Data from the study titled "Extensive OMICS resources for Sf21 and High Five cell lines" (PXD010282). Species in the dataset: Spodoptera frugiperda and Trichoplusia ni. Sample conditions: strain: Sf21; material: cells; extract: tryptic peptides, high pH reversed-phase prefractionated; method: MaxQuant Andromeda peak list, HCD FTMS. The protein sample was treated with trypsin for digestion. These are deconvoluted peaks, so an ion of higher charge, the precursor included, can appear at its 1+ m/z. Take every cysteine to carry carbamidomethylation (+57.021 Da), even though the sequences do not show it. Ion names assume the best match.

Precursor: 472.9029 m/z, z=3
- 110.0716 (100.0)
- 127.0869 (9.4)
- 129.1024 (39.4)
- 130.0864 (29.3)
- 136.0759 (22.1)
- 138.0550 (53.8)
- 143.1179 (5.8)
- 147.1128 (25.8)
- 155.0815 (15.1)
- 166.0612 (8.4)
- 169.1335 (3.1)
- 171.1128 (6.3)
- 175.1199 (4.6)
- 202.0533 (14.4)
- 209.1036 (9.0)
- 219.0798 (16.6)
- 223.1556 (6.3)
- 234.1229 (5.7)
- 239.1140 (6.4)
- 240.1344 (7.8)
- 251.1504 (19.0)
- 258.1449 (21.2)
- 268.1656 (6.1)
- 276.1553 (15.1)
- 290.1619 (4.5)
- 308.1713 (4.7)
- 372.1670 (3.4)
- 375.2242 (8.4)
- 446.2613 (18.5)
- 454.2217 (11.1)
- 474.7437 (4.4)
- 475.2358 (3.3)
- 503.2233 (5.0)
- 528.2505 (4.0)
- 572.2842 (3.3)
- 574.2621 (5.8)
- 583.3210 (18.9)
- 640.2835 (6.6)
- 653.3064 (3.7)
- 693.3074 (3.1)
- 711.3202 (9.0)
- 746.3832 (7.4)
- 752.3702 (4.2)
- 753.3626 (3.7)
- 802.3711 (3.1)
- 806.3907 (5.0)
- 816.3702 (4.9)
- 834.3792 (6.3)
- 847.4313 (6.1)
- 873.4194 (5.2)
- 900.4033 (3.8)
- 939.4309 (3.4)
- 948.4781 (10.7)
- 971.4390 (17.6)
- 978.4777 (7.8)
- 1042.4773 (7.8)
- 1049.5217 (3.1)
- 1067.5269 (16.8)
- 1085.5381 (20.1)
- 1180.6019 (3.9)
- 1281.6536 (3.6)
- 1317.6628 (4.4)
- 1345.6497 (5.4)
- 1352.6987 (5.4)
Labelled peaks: 147.1128 -> y1 +K; 276.1553 -> y2 +E; 375.2242 -> y3 +V; 446.2613 -> y4 +A; 583.3210 -> y5 +H; 746.3832 -> y6 +Y; 847.4313 -> y7 +T; 948.4781 -> y8 +T; 474.7437 -> y8^2; 1085.5381 -> y9 +H; 1345.6497 -> y11 +M[Oxidation]L; 219.0798 -> b2 +AM[Oxidation]; 834.3792 -> b7; 971.4390 -> b8 +H; 1042.4773 -> b9 +A; 129.1024 -> y1-18; 130.0864 -> y1-17; 258.1449 -> y2-18; 1067.5269 -> y9-18; 1180.6019 -> y10-18; 1281.6536 -> y11-64; 155.0815 -> b2-64; 268.1656 -> b3-64; 653.3064 -> b6-18; 816.3702 -> b7-18; 978.4777 -> b9-64; 806.3907 -> a7; 143.1179 -> int(AV-28); 171.1128 -> int(AV); 209.1036 -> int(HA); 223.1556 -> int(LH-28); 239.1140 -> int(HT); 251.1504 -> int(LH); 308.1713 -> int(HAV); 372.1670 -> int(YHA); 503.2233 -> int(HTTY); 110.0716 -> Imm-H; 136.0759 -> Imm-Y
Peptide candidates:
1. AM[Oxidation]LHTTYHAVEK 0.99
Precursor error: +0.1 ppm; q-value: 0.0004; Organism: Spodoptera frugiperda; Neutral mass: 1415.687 Da